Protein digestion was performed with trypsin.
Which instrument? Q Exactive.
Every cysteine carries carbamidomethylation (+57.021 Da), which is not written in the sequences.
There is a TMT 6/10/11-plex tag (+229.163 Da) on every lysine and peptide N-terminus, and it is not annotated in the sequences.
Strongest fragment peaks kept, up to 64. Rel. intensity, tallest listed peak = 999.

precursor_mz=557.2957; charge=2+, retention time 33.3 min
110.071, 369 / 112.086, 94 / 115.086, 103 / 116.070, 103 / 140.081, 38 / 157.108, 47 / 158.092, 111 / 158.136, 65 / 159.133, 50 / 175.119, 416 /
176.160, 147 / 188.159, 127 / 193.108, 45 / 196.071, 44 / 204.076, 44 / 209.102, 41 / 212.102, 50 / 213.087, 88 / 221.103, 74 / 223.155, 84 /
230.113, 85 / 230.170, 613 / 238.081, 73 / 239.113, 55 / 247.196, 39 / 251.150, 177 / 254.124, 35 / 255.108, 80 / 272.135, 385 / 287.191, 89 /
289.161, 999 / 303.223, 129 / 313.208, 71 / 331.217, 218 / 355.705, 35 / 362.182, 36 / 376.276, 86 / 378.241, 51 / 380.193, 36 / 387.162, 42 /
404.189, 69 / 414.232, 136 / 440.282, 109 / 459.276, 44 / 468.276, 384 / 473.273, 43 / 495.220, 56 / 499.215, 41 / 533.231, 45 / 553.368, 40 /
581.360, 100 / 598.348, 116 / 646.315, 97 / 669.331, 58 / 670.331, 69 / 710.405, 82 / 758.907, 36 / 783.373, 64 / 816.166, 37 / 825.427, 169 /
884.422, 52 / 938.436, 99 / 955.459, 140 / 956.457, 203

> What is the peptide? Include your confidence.
THLEN(+0.98)NR
Assignment confidence: confident, 99%

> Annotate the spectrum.
110.071: imm. H, 112.086: imm. R-NH3, 157.108: y1-H2O, 158.092: y1-NH3, 175.119: y1, 223.155: internal HL-CO, 230.170: whole tag, 251.150: internal HL, 272.135: y2-NH3, 289.161: y2, 303.223: a1, 331.217: b1, 355.705: b4 2+, 362.182: internal HLE-H2O, 380.193: internal HLE, 387.162: y3-NH3, 404.189: y3, 440.282: a2, 468.276: b2, 495.220: internal HLEN(+0.98), 533.231: y4, 553.368: a3, 581.360: b3, 646.315: y5, 710.405: b4, 783.373: y6, 825.427: b5